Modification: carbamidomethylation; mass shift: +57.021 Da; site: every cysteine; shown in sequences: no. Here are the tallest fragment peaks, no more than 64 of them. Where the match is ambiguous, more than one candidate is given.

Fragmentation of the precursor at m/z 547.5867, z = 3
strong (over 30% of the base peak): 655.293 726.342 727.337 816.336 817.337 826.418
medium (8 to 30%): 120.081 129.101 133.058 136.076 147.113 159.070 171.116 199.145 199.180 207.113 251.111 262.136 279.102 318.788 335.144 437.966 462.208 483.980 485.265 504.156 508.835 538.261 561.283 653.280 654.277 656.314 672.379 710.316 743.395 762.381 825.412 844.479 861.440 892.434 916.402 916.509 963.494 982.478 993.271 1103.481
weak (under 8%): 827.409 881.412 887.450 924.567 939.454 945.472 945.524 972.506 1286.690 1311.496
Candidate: KGQPEDAVYDFEDK
P(correct): 0.99
Other possibilities: none close
Monoisotopic mass: 1639.7366 Da; Residues whose order the peaks leave open: K1-D6, F11-E12
What each peak is: 120.08 imm. F, 129.10 y1-H2O+, 136.08 imm. Y, 147.11 y1+, 262.14 y2+, 538.26 y4+, 653.28 y5+, 655.29 b6+, 726.34 b7+, 816.34 y6+, 825.41 b8+, 1103.48 b10+

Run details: The specimen is from Actinidia chinensis. Sample conditions: material: extracellular vesicles from pollen; treatment: germinated pollen; medium: germination medium (10% sucrose, boric acid, calcium nitrate). The protease here was trypsin. Mass spectrometer used: TripleTOF 6600.